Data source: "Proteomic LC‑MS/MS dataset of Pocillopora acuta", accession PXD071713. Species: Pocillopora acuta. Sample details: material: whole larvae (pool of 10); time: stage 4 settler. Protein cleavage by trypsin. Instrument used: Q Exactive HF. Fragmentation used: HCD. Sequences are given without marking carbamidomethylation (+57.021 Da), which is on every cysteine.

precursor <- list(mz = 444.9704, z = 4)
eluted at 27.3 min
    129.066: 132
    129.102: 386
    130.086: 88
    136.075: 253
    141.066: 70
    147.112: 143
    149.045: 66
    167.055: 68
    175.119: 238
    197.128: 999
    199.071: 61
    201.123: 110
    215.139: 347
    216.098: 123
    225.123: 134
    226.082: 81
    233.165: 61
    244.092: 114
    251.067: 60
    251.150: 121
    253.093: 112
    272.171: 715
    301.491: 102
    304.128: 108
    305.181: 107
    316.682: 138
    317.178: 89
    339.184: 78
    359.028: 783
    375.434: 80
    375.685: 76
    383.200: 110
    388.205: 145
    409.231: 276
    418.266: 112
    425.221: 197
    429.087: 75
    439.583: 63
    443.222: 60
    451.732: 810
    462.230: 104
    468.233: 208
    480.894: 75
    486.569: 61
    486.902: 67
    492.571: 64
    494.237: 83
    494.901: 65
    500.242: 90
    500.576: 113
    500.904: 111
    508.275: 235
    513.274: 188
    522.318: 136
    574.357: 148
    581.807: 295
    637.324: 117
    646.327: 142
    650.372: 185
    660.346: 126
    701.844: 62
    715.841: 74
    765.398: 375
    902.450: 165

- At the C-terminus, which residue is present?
  Residue: arginine (R).

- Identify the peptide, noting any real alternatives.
  ELNEEFLHDQLHPR (very high)

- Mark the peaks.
  175.119 y1, 215.139 a2, 216.098 int(NE-CO), 225.123 b2-H2O, 226.082 int(NE-H2O), 244.092 int(NE), 251.150 int(LH), 253.093 int(HD), 272.171 y2, 301.491 y7+++, 317.178 y5-NH3++, 339.184 y8+++, 383.200 y6++, 388.205 y9+++, 409.231 y3, 443.222 y7-NH3++, 451.732 y7++, 494.237 int(LHDQ), 508.275 y8++, 522.318 y4, 581.807 y9++, 637.324 y10-H2O++, 646.327 y10++, 650.372 y5, 701.844 y11-H2O++, 765.398 y6, 902.450 y7
Likely interfering peptide: IRNEFTGVLTGK [z=3] - 147.112 y1, 305.181 y3, 418.266 y4, 513.274 b4, 574.357 y6, 660.346 b5